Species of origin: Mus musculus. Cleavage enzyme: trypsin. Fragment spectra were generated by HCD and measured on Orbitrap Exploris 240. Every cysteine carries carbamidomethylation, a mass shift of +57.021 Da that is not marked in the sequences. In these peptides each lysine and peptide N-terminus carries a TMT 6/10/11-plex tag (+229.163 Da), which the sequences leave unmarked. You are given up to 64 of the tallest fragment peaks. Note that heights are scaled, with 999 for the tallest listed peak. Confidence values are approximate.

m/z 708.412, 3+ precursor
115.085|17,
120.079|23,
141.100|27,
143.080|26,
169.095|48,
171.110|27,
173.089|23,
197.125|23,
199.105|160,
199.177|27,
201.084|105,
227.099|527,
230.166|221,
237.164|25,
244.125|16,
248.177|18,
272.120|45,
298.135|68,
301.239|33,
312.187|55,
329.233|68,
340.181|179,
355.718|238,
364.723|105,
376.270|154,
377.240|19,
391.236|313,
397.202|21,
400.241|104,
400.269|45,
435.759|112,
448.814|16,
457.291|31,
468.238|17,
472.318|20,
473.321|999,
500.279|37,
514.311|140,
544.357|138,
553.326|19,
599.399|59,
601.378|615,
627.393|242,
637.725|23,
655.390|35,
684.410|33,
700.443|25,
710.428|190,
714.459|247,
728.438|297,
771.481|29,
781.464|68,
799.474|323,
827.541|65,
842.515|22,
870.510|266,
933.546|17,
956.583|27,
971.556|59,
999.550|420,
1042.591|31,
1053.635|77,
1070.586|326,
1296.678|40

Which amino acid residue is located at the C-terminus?
K, that is, lysine.

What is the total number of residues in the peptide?
18 residues in total.

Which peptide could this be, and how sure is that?
VAGGLTAAEAPEIIGAPK - firm, 99%

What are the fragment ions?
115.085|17 [AA-CO internal],
120.079|23 [?],
141.100|27 [AP-CO internal],
143.080|26 [AA internal],
169.095|48 [AP internal],
171.110|27 [GL internal],
173.089|23 [TA internal],
197.125|23 [?],
199.105|160 [PE-CO internal],
199.177|27 [?],
201.084|105 [AE internal],
227.099|527 [PE internal],
230.166|221 [tag ion],
237.164|25 [y(2)²⁺],
244.125|16 [TAA internal],
248.177|18 [?],
272.120|45 [AAE internal],
298.135|68 [EAP internal],
301.239|33 [a(1)],
312.187|55 [?],
329.233|68 [b(1)],
340.181|179 [PEI internal],
355.718|238 [?],
364.723|105 [?],
376.270|154 [y(1)],
377.240|19 [?],
391.236|313 [?],
397.202|21 [?],
400.241|104 [?],
400.269|45 [b(2)],
435.759|112 [?],
448.814|16 [?],
457.291|31 [b(3)],
468.238|17 [?],
472.318|20 [?],
473.321|999 [y(2)],
500.279|37 [?],
514.311|140 [b(4)],
544.357|138 [y(3)],
553.326|19 [?],
599.399|59 [a(5)],
601.378|615 [y(4)],
627.393|242 [b(5)],
637.725|23 [?],
655.390|35 [?],
684.410|33 [?],
700.443|25 [a(6)],
710.428|190 [b(6)-H2O],
714.459|247 [y(5)],
728.438|297 [b(6)],
771.481|29 [a(7)],
781.464|68 [b(7)-H2O],
799.474|323 [b(7)],
827.541|65 [y(6)],
842.515|22 [a(8)],
870.510|266 [b(8)],
933.546|17 [?],
956.583|27 [y(7)],
971.556|59 [a(9)],
999.550|420 [b(9)],
1042.591|31 [a(10)],
1053.635|77 [y(8)],
1070.586|326 [b(10)],
1296.678|40 [b(12)]

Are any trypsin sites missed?
None were missed.

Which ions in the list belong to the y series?
y1, y2, y3, y4, y5, y6, y7 and y8.

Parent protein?
Armadillo repeat-containing X-linked protein 2 (Armcx2, Q6A058), residues 145 to 162.